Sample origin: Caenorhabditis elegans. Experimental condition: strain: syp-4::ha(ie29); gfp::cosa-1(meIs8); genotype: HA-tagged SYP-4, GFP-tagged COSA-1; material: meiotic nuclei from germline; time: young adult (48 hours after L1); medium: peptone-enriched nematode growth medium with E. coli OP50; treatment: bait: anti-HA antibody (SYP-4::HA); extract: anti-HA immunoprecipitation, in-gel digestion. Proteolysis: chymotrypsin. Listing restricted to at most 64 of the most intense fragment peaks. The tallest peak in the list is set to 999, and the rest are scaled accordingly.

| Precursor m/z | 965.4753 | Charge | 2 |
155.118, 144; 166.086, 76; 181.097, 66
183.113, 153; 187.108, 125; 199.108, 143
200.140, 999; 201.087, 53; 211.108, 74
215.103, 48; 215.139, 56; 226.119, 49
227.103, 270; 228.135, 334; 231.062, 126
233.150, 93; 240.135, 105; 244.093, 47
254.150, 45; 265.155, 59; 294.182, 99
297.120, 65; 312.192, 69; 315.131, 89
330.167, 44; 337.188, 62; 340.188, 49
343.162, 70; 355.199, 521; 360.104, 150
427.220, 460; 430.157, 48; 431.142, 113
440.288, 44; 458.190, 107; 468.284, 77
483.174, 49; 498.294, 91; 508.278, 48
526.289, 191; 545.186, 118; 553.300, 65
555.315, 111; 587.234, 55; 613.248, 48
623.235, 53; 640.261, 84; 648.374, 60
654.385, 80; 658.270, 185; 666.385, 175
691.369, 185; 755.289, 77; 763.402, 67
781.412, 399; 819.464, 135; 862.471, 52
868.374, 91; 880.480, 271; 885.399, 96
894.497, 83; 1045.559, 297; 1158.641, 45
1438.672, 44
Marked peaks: a2 200.14, internal PEK 355.20, internal PTLD 427.22, b2 228.14, y9 1045.56, internal PTLDV 526.29, y6 691.37, b6 658.27, internal PEKPTL 666.39, internal DDE 360.10, y7 819.46, internal DDEA 431.14, b4 458.19, internal PTL-H2O 294.18, b8 885.40, b8-NH3 868.37, internal EAN 315.13, b6-H2O 640.26, internal LPEK 468.28, b7-NH3 755.29, y1 166.09, b2-NH3 211.11, b3 343.16, internal PTL 312.19, internal PEKPT 553.30, internal EAN-H2O 297.12, internal PEK-H2O 337.19, y2 265.16, b5 587.23, internal LPE 340.19, internal DEAN 430.16, y10 1158.64, internal TLD 330.17, internal KPTL 440.29
Proposed peptide: NIDDEANLPEKPTLDVF, 99%
Chemical formula: C85H132N20O31 | Precursor error: -0.4 ppm | Residues whose order the peaks leave open: N1-I2, P9-E10, P12-D15